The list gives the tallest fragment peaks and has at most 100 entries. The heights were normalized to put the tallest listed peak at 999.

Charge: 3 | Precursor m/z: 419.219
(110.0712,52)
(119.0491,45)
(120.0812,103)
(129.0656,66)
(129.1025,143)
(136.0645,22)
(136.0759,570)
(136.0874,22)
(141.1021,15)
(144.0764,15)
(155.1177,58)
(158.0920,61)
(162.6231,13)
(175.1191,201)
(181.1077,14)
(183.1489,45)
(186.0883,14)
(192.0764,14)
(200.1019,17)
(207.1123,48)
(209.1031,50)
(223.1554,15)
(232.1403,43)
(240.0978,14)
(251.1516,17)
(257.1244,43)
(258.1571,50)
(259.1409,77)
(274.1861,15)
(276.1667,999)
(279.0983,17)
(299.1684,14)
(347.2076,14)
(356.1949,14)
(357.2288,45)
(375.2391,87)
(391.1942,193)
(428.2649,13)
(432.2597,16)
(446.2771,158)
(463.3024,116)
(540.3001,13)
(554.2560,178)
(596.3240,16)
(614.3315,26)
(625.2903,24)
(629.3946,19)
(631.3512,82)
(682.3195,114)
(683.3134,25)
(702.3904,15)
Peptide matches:
1. KFVAQGAYDTR, 99%
Mods: none
Elemental formula: C56H86N16O17
Calculated monoisotopic mass: 1254.6357 Da
Intensity explained: 78%
Precursor neutral mass: 1254.635 Da
Explained peaks:
- y1, 175.1191
- y3, 391.1942
- y4, 554.2560
- y5, 625.2903
- y6, 682.3195
- b2, 276.1667
- b3, 375.2391
- b4, 446.2771
- b6, 631.3512
- b7, 702.3904
- y1-17, 158.0920
- b2-18, 258.1571
- b2-17, 259.1409
- b3-18, 357.2288
- b4-18, 428.2649
- b6-17, 614.3315
- internal GA, 129.0656
- internal QG, 186.0883
- internal AQ, 200.1019
- internal AQG, 257.1244
- internal YD, 279.0983
- internal VAQ, 299.1684
- internal VAQG, 356.1949
- imm. F, 120.0812
- imm. Y, 136.0759

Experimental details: Digest: trypsin. Spectra from Q Exactive.